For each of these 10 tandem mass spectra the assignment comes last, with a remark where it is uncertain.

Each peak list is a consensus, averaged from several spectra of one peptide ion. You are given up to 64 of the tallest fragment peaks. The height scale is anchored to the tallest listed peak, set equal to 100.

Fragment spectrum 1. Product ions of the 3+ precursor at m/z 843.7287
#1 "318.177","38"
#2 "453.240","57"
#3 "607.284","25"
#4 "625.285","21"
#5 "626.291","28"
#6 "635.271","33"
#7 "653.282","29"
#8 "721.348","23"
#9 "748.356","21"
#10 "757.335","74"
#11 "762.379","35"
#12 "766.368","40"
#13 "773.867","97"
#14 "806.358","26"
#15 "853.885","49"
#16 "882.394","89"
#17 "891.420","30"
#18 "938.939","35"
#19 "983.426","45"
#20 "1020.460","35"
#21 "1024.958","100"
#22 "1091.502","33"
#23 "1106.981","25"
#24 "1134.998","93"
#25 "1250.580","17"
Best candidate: LFGYGDLGC(cam)PSLSAAEEYSLHSR - very strong, 99%
Calculated mass: 2528.1642 Da | Intensity explained: 75% | Backbone bonds with an ion: 12 of 22
Fragment assignments:
762.38,y6
891.42,y7
1020.46,y8
1091.50,y9
625.29,y11++
773.87,y14++
853.89,y15++
882.39,y16++
938.94,y17++
1024.96,y19++
1135.00,y21++
318.18,b3
653.28,b6
766.37,b7
983.43,b9
635.27,b6-H2O
748.36,b7-H2O

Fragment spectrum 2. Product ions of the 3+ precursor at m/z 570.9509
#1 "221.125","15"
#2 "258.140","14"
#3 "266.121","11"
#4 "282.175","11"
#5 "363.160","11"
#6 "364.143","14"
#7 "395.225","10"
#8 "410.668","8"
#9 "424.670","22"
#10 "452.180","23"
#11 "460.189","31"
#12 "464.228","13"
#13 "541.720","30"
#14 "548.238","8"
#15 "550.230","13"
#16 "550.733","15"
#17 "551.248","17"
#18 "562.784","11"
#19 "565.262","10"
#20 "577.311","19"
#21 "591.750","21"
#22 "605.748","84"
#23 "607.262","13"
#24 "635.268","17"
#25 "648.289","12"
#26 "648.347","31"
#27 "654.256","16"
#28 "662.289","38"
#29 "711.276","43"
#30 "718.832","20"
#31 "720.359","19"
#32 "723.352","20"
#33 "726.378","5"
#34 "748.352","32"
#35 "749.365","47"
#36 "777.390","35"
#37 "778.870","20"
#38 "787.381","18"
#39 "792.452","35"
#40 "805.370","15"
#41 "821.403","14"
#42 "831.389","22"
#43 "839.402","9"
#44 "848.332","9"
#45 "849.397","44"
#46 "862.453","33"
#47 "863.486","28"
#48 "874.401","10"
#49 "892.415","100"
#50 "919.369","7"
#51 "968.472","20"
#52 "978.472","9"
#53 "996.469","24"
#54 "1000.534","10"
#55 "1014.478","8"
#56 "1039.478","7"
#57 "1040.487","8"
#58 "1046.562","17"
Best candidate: HQADVC(cam)HAYQILQK - very strong, 99%
Calculated mass: 1709.8308 Da | Intensity explained: 41% | Backbone bonds with an ion: 11 of 13
Fragment assignments:
792.45,y6
863.49,y7
1000.53,y8
723.35,y12++
787.38,y13++
266.12,b2
452.18,b4
551.25,b5
711.28,b6
848.33,b7
424.67,b7++
919.37,b8
460.19,b8++
541.72,b9++
605.75,b10++
662.29,b11++
718.83,b12++
258.14,y2-NH3
778.87,y13-NH3++
565.26,precursor-NH3+++
363.16,int(AYQ)

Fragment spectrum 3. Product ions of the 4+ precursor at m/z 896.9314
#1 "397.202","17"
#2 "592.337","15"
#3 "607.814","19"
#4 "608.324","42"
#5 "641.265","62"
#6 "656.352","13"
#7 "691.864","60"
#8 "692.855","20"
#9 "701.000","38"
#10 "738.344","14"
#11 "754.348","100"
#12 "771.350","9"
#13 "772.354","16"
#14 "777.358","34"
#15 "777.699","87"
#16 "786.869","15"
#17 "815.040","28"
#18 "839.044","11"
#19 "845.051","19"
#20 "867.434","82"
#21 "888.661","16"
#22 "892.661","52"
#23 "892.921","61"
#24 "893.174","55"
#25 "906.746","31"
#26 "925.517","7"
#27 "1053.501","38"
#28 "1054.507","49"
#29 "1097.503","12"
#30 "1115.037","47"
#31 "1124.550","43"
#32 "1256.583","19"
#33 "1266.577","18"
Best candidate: IHDLIGIHTDVPAPDM(ox)GTNSQTMAWILDEYSK - weak, 50%; or IHDLIGIHTDVPAPDMGTNSQTM(ox)AWILDEYSK - weak, 40%
Positional isomers that this scan does not fully resolve.
Fragment assignments (top candidate):
397.20,y3
641.27,y5
754.35,y6
867.43,y7
1053.50,y8
1124.55,y9
592.34,b5
607.81,b11++
656.35,b12++
691.86,b13++
701.00,b20+++
1115.04,b21++
777.36,b22+++
1266.58,b24++
906.75,b25+++
892.66,precursor-NH3++++
777.70,b22+++ 13C
892.92,precursor-NH3++++ 13C
893.17,precursor-NH3++++ 13C2
1054.51,y8 13C

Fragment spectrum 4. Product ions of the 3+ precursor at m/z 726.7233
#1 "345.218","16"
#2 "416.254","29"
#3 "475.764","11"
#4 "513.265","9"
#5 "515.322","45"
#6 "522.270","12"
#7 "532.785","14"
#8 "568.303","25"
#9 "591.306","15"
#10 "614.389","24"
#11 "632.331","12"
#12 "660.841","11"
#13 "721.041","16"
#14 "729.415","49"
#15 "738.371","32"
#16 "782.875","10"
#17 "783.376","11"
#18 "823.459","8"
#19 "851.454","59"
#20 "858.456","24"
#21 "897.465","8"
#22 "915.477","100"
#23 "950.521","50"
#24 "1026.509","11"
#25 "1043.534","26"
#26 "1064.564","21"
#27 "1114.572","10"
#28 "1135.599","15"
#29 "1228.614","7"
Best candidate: KLYGEFLVNAQGEDVVAGIR - very strong, 99%
Calculated mass: 2177.1481 Da | Intensity explained: 100% | Backbone bonds with an ion: 13 of 19
Fragment assignments:
345.22,y3
416.25,y4
515.32,y5
614.39,y6
729.42,y7
858.46,y8
915.48,y9
1043.53,y10
522.27,y10++
1114.57,y11
1228.61,y12
591.31,b5
738.37,b6
851.45,b7
950.52,b8
475.76,b8++
1064.56,b9
532.79,b9++
1135.60,b10
568.30,b10++
632.33,b11++
660.84,b12++
782.88,b14++
897.47,y9-H2O
1026.51,y10-NH3
513.27,y10-H2O++
823.46,a7
721.04,precursor-NH3+++
783.38,b14++ 13C

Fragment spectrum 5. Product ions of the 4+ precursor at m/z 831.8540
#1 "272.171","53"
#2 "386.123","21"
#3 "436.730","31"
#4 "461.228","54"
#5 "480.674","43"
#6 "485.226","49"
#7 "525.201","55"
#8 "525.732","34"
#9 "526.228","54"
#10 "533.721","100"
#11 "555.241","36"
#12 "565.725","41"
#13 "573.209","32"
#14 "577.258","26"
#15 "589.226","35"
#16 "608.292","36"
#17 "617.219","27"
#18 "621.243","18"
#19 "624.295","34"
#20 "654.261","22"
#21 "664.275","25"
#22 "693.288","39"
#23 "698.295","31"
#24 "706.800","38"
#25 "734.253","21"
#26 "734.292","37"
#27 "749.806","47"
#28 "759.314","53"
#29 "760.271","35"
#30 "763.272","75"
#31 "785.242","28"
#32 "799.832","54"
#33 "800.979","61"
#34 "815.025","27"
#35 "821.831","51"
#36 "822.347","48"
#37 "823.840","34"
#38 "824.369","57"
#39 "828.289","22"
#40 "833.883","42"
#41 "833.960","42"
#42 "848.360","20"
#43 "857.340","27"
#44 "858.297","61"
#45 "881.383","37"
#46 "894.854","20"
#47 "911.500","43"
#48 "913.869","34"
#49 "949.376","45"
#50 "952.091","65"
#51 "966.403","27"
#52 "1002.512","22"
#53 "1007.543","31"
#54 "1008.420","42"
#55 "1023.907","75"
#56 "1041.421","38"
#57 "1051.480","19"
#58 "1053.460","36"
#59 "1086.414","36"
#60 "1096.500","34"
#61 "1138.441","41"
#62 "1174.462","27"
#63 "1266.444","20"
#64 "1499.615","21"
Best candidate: IGEHMQQGGGSGSAGGSGSSSGGDQTPEAEYQDAK - weak, 60%
Fragment assignments:
461.23,y4
624.30,y5
525.73,y9++
913.87,y18++
824.37,b7
881.38,b8
749.81,b17++
821.83,b19++
1041.42,y22-NH3++
822.35,b19++ 13C

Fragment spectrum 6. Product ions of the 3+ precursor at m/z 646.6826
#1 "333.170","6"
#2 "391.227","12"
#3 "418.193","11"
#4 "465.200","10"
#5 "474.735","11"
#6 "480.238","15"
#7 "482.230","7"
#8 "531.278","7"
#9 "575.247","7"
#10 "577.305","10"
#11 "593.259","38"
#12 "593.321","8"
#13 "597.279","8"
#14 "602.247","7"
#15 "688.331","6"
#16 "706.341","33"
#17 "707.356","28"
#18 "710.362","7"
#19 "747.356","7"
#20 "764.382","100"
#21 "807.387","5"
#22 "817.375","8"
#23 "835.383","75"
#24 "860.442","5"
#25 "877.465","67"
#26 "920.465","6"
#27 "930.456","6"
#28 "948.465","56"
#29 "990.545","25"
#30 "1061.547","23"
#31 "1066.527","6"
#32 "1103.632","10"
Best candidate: HTPEQLELLLGNLFEGK - very strong, 99%
Calculated mass: 1937.0258 Da | Intensity explained: 93% | Backbone bonds with an ion: 11 of 16
Fragment assignments:
333.17,y3
480.24,y4
593.32,y5
707.36,y6
764.38,y7
877.47,y8
990.55,y9
1103.63,y10
465.20,b4
593.26,b5
706.34,b6
835.38,b7
418.19,b7++
948.47,b8
474.74,b8++
1061.55,b9
531.28,b9++
747.36,y7-NH3
860.44,y8-NH3
575.25,b5-H2O
688.33,b6-H2O
817.38,b7-H2O
930.46,b8-H2O
807.39,a7
920.47,a8
597.28,int(PEQLE)
710.36,int(PEQLEL)

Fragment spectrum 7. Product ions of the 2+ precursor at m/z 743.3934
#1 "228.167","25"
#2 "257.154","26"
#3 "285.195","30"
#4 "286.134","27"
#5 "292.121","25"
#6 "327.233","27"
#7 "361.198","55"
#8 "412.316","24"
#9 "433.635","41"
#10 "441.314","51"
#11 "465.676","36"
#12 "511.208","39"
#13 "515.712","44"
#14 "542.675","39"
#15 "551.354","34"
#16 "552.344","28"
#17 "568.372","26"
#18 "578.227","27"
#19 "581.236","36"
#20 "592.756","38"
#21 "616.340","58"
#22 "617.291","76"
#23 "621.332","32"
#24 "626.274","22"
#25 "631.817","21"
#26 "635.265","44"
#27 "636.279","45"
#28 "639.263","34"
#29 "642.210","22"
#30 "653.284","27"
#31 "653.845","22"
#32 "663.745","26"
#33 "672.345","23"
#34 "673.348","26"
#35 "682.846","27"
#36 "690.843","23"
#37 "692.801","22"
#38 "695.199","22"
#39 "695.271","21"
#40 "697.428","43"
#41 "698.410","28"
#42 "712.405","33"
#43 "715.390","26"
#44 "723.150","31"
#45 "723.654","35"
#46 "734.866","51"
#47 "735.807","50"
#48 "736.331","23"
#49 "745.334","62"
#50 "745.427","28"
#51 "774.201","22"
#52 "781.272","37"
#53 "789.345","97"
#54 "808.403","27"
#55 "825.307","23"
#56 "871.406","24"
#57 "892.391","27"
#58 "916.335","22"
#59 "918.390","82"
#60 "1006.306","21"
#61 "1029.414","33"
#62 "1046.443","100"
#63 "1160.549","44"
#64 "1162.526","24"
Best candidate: KVVIQEPSDEVDK - very strong, 99%
Calculated mass: 1484.7722 Da | Intensity explained: 22% | Backbone bonds with an ion: 6 of 12
Fragment assignments:
361.20,y3
789.35,y7
918.39,y8
1046.44,y9
228.17,b2
327.23,b3
568.37,b5
1029.41,y9-NH3
734.87,precursor-NH3++

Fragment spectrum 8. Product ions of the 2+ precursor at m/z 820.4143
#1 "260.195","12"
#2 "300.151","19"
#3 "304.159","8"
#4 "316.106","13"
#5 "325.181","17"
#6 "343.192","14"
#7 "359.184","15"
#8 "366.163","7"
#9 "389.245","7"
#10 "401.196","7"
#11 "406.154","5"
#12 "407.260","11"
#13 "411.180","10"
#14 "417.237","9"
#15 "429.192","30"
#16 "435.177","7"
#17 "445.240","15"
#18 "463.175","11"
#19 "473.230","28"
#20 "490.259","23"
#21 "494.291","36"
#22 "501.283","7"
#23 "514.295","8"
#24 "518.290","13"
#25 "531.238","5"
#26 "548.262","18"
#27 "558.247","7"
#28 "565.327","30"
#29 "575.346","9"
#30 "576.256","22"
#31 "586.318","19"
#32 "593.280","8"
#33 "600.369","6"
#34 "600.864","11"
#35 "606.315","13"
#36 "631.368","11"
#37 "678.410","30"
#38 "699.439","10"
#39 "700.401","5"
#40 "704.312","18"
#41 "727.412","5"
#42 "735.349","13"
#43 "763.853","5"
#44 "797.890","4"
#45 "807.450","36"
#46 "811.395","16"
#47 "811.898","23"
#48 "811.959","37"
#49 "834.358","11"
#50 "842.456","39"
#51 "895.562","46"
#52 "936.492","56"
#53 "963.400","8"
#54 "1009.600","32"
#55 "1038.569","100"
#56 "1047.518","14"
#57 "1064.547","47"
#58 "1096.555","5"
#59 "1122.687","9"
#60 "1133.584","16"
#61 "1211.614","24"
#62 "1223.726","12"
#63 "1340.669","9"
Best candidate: LGEEFQEELASFLK - very strong, 99%
Calculated mass: 1638.8141 Da | Intensity explained: 47% | Backbone bonds with an ion: 11 of 13
Fragment assignments:
260.20,y2
407.26,y3
494.29,y4
565.33,y5
678.41,y6
807.45,y7
936.49,y8
1064.55,y9
1211.61,y10
606.32,y10++
735.35,y12++
300.15,b3
429.19,b4
576.26,b5
704.31,b6
389.25,y3-H2O
1047.52,y9-NH3
411.18,b4-H2O
558.25,b5-H2O
401.20,a4
548.26,a5
811.40,precursor-H2O++
316.11,int(GEE)
406.15,int(EEF)
463.18,int(GEEF)
811.90,precursor-H2O++ 13C

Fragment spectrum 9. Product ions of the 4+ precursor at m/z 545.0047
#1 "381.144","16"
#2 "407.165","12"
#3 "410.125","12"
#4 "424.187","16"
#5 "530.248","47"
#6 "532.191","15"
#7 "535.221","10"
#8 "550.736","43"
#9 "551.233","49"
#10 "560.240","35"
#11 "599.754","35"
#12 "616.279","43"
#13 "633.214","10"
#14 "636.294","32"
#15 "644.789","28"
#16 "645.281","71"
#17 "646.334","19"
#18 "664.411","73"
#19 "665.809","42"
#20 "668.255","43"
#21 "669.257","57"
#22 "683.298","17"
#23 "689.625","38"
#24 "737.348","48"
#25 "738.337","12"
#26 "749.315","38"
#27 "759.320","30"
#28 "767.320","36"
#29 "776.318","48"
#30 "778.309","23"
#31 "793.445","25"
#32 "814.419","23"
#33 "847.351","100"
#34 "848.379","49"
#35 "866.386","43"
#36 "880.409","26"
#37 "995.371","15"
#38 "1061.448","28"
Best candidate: IETGHQDVVHDVAMDYYGK - strong, 90%
Calculated mass: 2175.9895 Da | Intensity explained: 37% | Backbone bonds with an ion: 8 of 18
Fragment assignments:
530.25,y4
645.28,y5
776.32,y6
847.35,y7
424.19,y7++
1061.45,y9
599.75,y10++
880.41,b8
616.28,b11++
665.81,b12++
381.14,int(HQD)
410.13,int(MDY)

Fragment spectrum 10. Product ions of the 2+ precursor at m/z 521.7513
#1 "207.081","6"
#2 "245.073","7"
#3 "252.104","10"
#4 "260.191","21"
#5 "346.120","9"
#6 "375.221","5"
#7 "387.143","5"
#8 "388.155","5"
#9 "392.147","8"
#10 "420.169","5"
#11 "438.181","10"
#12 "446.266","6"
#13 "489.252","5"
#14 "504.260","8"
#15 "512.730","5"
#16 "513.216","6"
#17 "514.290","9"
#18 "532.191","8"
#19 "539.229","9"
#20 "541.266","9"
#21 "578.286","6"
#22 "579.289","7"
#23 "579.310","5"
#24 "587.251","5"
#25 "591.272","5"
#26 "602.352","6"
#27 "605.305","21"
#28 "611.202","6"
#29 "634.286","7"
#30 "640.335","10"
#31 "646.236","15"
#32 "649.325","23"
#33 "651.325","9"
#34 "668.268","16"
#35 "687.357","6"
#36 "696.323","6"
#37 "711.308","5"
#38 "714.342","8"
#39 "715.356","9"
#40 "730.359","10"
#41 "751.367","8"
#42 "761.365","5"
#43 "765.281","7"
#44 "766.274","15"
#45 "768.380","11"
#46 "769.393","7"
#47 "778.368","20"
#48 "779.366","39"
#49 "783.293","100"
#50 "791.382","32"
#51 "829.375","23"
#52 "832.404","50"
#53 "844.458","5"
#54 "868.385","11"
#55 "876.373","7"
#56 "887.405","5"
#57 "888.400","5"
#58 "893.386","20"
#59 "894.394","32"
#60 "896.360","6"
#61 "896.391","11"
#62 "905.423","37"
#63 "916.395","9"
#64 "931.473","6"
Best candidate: HNWTEDIK - very strong, 99%
Calculated mass: 1041.4880 Da | Intensity explained: 41% | Backbone bonds with an ion: 6 of 7
Fragment assignments:
260.19,y2
375.22,y3
504.26,y4
605.31,y5
791.38,y6
905.42,y7
252.10,b2
438.18,b3
539.23,b4
668.27,b5
783.29,b6
392.15,b6++
887.41,y7-H2O
888.40,y7-NH3
420.17,b3-H2O
765.28,b6-H2O
766.27,b6-NH3
245.07,int(ED)
346.12,int(TED)
532.19,int(WTED)

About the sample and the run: Sample species: Zea mays. Note that fragmentation was by CID.